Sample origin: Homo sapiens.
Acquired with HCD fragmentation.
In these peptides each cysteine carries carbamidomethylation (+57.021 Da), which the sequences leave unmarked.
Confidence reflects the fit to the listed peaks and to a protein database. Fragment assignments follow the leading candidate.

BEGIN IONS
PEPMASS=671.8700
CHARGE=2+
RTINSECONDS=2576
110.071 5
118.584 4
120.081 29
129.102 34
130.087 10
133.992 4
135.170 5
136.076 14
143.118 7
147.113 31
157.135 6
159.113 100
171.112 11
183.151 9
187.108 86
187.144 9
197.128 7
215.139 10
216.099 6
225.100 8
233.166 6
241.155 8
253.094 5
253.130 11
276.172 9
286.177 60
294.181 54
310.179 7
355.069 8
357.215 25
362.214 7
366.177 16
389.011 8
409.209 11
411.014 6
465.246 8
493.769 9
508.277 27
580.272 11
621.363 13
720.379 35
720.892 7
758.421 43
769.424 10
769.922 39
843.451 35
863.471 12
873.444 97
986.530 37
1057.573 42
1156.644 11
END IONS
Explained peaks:
110.071 Imm-H
120.081 Imm-F
129.102 y1-H2O
130.087 y1-NH3
143.118 int(VA-CO)
147.113 y1
159.113 a2
171.112 int(VA)
187.108 b2
225.100 int(N(deam)H-CO)
253.094 int(N(deam)H)
276.172 y2-H2O
286.177 b3
294.181 y2
357.215 b4
366.177 int(IN(deam)H)
409.209 y3
465.246 int(N(deam)HIV)
493.769 y8++
508.277 y4
621.363 y5
758.421 y6
873.444 y7
986.530 y8
1057.573 y9
1156.644 y10
Peptide matches:
1. SVVAIN(deam)HIVDFK | 90%
Mods: deamidation on N6
Elemental formula: C62H99N15O18
Calculated monoisotopic mass: 1341.7293 Da
Backbone bonds with an ion: 10 of 11
Source protein: Ribonuclease P protein subunit p30 (RPP30, P78346)
Species: Homo sapiens
Residues the ladder does not order: S1-V2